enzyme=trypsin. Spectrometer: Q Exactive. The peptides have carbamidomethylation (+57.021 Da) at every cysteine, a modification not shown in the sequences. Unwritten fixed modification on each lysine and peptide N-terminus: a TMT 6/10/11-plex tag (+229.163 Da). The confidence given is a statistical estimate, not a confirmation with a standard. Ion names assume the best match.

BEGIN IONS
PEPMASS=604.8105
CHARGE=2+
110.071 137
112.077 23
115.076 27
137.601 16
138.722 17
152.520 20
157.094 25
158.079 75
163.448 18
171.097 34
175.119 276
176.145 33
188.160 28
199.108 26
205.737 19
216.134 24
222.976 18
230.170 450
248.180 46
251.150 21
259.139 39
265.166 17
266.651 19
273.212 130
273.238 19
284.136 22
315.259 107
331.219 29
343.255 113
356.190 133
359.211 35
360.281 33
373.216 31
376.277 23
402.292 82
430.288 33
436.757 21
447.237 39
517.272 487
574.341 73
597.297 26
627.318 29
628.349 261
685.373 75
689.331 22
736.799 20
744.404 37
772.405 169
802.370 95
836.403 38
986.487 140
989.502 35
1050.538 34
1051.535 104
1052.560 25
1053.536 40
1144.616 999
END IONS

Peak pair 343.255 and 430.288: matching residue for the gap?
Peak-to-peak difference 87.033; matches serine (S), residue mass 87.032.

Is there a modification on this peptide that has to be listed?
Yes, modified as follows: oxidation on M3.

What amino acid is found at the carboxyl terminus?
Residue: arginine (R).

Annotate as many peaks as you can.
m/z 175.119: y1 +R
m/z 373.216: y3 +PT
m/z 517.272: y5 +GS
m/z 259.139: y5^2
m/z 343.255: b1 +L
m/z 430.288: b2 +S
m/z 836.403: b6
m/z 356.190: y3-NH3
m/z 802.370: y8-CH4SO
m/z 628.349: b4-CH4SO
m/z 685.373: b5-CH4SO
m/z 772.405: b6-CH4SO
m/z 315.259: a1
m/z 402.292: a2
m/z 230.170: cleaved tag

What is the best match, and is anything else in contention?
LSM[+15.9949]DGSPTR
ID confidence: fairly high, 95%

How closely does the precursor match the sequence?
The error is -0.4 ppm, given a calculated m/z of 604.8108.